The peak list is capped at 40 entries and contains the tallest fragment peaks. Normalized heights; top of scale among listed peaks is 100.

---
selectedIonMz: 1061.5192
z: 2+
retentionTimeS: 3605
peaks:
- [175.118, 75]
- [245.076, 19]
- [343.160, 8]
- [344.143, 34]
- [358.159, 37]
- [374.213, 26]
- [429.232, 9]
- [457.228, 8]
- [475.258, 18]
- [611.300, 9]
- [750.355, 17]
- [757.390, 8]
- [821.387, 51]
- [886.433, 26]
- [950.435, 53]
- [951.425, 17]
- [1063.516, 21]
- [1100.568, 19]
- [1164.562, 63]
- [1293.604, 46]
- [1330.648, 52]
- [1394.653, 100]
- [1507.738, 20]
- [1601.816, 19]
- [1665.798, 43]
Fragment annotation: 175.118: y1; 245.076: N(+0.98)Q(+0.98) internal; 344.143: b3; 358.159: N(+0.98)Q(+0.98)I internal; 374.213: y3; 429.232: a4; 457.228: b4; 475.258: y4; 750.355: y6; 757.390: y7-CH4SO; 821.387: y7; 886.433: y8-CH4SO; 950.435: y8; 1063.516: y9; 1100.568: y10-CH4SO; 1164.562: y10; 1293.604: y11; 1330.648: y12-CH4SO; 1394.653: y12; 1507.738: y13; 1601.816: y15-CH4SO; 1665.798: y15
Likeliest peptide: VN(+0.98)Q(+0.98)IGTLTETLEAM(+15.99)QTAQR (confidence 95%)
PTMs: deamidation on N2, deamidation on Q3 and oxidation on M14
Formula: C87H148N24O35S
Monoisotopic mass: 2121.0260 Da
Error: -1.0 ppm
Matched intensity: 96%
Bond coverage: 13 of 18
Neutral mass: 2121.024 Da

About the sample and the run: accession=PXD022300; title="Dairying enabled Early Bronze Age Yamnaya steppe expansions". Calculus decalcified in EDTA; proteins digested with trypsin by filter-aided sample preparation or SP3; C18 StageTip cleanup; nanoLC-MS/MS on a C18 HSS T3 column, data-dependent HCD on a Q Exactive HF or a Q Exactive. Sample details: organism: Homo sapiens; material: dental calculus (ancient). Enzyme: trypsin. Spectrometer: Q Exactive HF.